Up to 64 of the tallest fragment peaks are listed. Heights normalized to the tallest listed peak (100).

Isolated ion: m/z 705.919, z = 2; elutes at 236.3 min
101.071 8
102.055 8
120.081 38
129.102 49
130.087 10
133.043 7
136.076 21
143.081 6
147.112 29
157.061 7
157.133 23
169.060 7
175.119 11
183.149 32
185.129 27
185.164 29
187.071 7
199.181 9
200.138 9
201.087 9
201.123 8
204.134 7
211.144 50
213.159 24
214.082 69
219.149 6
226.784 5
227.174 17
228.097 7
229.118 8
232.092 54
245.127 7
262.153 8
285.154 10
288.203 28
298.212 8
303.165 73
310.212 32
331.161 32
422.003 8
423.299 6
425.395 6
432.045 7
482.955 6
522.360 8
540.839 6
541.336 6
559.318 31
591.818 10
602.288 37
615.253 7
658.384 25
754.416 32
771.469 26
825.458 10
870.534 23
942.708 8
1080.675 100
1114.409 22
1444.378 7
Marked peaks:
y1 +K	147.112
y2 +G	204.134
y7	559.318
y8 +V	658.384
y9 +I	771.469
y10 +V	870.534
y12 +PL	1080.675
y12^2	540.839
b3 +SSG	232.092
b4 +V	331.161
y1-H2O	129.102
y1-NH3	130.087
b2-H2O	157.061
b3-H2O	214.082
a4	303.165
int GVAG	285.154
int VPL	310.212
int PLVIV	522.360
y12^2 iso1	541.336
Peptide matches:
1. SSGVPLVIVGVAGAGK (almost certain)
Modified residues: none
Chemical formula: C63H111N17O19
Explained intensity: 50%
Bonds covered: 8 of 15
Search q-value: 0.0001
Protein: Uncharacterized protein (TRIADDRAFT_25073, B3RWW6)

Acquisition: Derived from Trichoplax sp. H2. Experimental condition: material: whole animals. Protein digestion was performed with trypsin. MS/MS on Q Exactive, fragmentation by HCD.